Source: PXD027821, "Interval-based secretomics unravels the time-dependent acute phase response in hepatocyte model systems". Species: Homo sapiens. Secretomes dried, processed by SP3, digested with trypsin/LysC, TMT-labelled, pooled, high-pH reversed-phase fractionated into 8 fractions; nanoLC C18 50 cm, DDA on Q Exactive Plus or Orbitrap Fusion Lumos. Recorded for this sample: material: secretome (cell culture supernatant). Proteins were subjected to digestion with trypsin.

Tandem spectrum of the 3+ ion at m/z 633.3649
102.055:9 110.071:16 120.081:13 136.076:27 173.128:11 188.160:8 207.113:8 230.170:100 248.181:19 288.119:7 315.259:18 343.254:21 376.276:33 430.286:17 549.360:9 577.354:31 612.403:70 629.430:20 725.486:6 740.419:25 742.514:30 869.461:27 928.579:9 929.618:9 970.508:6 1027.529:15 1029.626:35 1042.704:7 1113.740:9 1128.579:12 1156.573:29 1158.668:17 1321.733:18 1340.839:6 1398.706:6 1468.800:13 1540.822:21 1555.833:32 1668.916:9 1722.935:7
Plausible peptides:
* [TMT6plex]-LSFYETGEIPRK[TMT6plex] (secure, 99%)
Modified residues: a TMT 6/10/11-plex tag on the N-terminus and a TMT 6/10/11-plex tag on K12
Chemical formula: C82[13C]8H142N18[15N]2O24
Calculated monoisotopic mass: 1897.0715 Da
Precursor mass error: +0.7 ppm
Share of listed intensity explained: 83%
Bonds covered: 10 of 11
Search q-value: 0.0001
Precursor neutral mass: 1897.073 Da
Stretches of unproven order: P10-R11
Fragment annotation: imm. E at 102.055 | imm. F at 120.081 | imm. Y at 136.076 | whole tag at 230.170 | internal-ETG at 288.119 | a1+ at 315.259 | b1+ at 343.254 | y1+ at 376.276 | b2+ at 430.286 | a3+ at 549.360 | b3+ at 577.354 | y3-NH3+ at 612.403 | y3+ at 629.430 | y4-NH3+ at 725.486 | b4+ at 740.419 | y4+ at 742.514 | b5+ at 869.461 | y6+ at 928.579 | b6+ at 970.508 | b7+ at 1027.529 | y7+ at 1029.626 | a8+ at 1128.579 | b8+ at 1156.573 | y8+ at 1158.668 | y9+ at 1321.733 | y10+ at 1468.800 | y11+ at 1555.833